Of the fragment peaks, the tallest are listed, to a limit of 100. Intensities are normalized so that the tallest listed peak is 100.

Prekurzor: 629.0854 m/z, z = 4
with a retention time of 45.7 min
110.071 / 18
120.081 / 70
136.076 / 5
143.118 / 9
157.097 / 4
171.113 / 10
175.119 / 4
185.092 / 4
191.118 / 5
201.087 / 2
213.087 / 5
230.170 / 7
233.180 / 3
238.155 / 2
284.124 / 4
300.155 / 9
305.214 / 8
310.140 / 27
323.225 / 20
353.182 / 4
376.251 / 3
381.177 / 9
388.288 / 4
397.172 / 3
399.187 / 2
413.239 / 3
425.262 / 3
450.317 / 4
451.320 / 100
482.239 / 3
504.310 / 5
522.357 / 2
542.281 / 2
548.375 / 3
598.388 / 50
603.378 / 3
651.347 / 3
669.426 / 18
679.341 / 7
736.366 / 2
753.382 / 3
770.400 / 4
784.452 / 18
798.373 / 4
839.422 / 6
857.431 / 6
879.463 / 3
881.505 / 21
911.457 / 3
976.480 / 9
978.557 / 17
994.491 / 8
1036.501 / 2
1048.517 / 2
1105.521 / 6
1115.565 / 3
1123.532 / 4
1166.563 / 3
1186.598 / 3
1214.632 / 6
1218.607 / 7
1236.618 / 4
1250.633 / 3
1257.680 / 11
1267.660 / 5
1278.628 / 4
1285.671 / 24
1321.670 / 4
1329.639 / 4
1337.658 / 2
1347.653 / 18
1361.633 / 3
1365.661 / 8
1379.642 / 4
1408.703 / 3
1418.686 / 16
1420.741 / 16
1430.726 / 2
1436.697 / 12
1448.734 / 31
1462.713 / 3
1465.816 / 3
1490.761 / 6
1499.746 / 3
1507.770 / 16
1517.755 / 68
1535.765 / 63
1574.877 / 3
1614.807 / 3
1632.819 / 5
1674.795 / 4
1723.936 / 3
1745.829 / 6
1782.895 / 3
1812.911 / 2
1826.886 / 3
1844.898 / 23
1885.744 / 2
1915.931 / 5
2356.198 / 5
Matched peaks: [(451.320, "y1 +K[+304.2071]"), (598.388, "y2 +F"), (669.426, "y3 +A"), (784.452, "y4 +D"), (881.505, "y5 +P"), (978.557, "y6 +P"), (1214.632, "b9"), (1285.671, "b10 +A"), (1448.734, "b11 +Y"), (1535.765, "b12 +S"), (1632.819, "b13 +P"), (1844.898, "b15 +PD"), (1915.931, "b16 +A"), (1267.660, "b10-H2O"), (1430.726, "b11-H2O"), (1517.755, "b12-H2O"), (1614.807, "b13-H2O"), (1826.886, "b15-H2O"), (1257.680, "a10"), (1420.741, "a11"), (1507.770, "a12"), (157.097, "SP-CO internal"), (185.092, "SP internal"), (201.087, "AE internal"), (213.087, "PD internal"), (284.124, "PDA internal"), (310.140, "PPD internal"), (381.177, "PPDA internal"), (397.172, "SPPD internal"), (110.071, "immonium H"), (120.081, "immonium F"), (136.076, "immonium Y"), (305.214, "whole tag")]
Leading candidate: [+304.2071]-VAELEHGSSAYSPPDAFK[+304.2071]
Confidence: 98%
Modified residues: a TMTpro tag on the N-terminus and a TMTpro tag on K18
Molecular formula: C101[13C]14H175N23[15N]4O35
Theoretical neutral mass: 2512.3095 Da
Cleavages seen: 9 of 17
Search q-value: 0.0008
Organism: Rattus norvegicus
Observed mass: 2512.312 Da
Residues the ladder does not order: V1-S9

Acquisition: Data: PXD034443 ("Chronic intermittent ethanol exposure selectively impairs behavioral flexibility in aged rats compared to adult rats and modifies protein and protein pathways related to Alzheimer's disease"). The sample material stems from Rattus norvegicus. The protein sample was treated with trypsin for digestion. Spectra were acquired on Q Exactive HF.